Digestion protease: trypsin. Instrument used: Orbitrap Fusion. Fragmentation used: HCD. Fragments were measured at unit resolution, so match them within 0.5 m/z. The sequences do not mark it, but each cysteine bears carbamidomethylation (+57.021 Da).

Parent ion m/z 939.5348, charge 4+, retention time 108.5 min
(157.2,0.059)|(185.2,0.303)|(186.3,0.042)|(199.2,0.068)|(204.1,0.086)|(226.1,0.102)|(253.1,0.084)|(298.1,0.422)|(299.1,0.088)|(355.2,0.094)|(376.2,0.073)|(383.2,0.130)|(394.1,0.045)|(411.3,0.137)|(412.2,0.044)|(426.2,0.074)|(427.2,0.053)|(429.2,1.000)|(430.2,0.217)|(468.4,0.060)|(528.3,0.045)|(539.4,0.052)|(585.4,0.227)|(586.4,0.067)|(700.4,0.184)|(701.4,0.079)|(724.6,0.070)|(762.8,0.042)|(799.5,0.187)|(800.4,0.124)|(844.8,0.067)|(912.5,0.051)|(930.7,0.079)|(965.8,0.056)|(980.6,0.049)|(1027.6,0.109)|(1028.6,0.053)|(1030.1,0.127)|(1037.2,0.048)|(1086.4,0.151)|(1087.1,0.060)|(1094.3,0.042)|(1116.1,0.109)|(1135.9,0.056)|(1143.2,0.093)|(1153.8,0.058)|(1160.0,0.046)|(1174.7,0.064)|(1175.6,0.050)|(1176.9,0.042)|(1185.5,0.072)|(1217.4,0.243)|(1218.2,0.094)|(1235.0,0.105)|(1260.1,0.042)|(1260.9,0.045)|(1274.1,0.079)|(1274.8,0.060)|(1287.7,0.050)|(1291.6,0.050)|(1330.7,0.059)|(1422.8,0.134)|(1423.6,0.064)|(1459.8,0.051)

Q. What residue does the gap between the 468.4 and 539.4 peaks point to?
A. It works out to 71.0, which fits alanine (A) (residue mass 71.0).

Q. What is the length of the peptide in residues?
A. The peptide is 38 residues long.

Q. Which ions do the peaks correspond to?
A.
204.1 → y2 +GK
429.2 → y4 +PQ
528.3 → y5 +V
585.4 → y6 +G
700.4 → y7 +D
799.5 → y8 +V
912.5 → y9 +I
1027.6 → y10 +D
1174.7 → y11 +F
1287.7 → y12 +L
1459.8 → y29^2+
185.2 → b2 +IA
298.1 → b3 +L
411.3 → b4 +I
468.4 → b5 +G
539.4 → b6 +A
1135.9 → b24^2+
1235.0 → b26^2+ +VV
1291.6 → b27^2+ +L
157.2 → a2
383.2 → a4
430.2 → y4 iso1
586.4 → y6 iso1
701.4 → y7 iso1
800.4 → y8 iso1
1028.6 → y10 iso1
1175.6 → y11 iso1

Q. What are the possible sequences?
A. IALIGAGQIGGTLAHLAGLKELGDVVLFDIVDGVPQGK
P(correct): 0.99

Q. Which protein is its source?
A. Malate dehydrogenase (mdh, A9W386), residues 6 to 43.